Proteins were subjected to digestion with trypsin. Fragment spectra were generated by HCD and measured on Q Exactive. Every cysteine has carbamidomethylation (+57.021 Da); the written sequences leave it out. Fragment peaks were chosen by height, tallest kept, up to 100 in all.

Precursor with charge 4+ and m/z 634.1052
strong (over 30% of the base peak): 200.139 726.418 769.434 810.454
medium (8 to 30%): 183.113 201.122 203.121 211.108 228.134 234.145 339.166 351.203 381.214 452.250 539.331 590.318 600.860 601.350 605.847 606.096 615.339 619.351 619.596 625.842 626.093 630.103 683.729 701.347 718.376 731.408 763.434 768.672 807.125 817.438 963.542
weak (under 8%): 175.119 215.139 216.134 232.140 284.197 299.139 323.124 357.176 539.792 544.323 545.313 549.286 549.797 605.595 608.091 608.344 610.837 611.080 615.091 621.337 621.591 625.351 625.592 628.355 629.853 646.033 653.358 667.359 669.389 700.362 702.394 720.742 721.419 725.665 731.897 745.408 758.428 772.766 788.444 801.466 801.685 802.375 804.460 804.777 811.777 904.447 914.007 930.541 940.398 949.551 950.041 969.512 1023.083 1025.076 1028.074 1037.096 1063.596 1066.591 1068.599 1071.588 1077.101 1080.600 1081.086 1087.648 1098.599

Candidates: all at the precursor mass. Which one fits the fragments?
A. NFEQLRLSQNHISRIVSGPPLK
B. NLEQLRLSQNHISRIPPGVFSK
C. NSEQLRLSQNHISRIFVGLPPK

Which one? B, NLEQLRLSQNHISRIPPGVFSK.

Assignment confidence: 99%
Matched peaks:
- internal LS-H2O, 183.113
- a2, 200.139
- internal LS, 201.122
- b2-NH3, 211.108
- y2-H2O, 216.134
- b2, 228.134
- y2, 234.145
- b3-H2O, 339.166
- internal PPGV, 351.203
- b3, 357.176
- y3, 381.214
- y11²⁺, 600.860
- y21⁴⁺, 605.595
- y21⁴⁺+i, 605.847
- y21⁴⁺+2i, 606.096
- p-NH3⁴⁺, 629.853
- p-NH3⁴⁺+i, 630.103
- y17³⁺, 646.033
- b11²⁺, 667.359
- y12²⁺, 669.389
- y18³⁺, 683.729
- y7, 731.408
- y20³⁺, 769.434
- y21³⁺, 807.125
- b19²⁺, 1077.101
- y19-NH3²⁺, 1080.600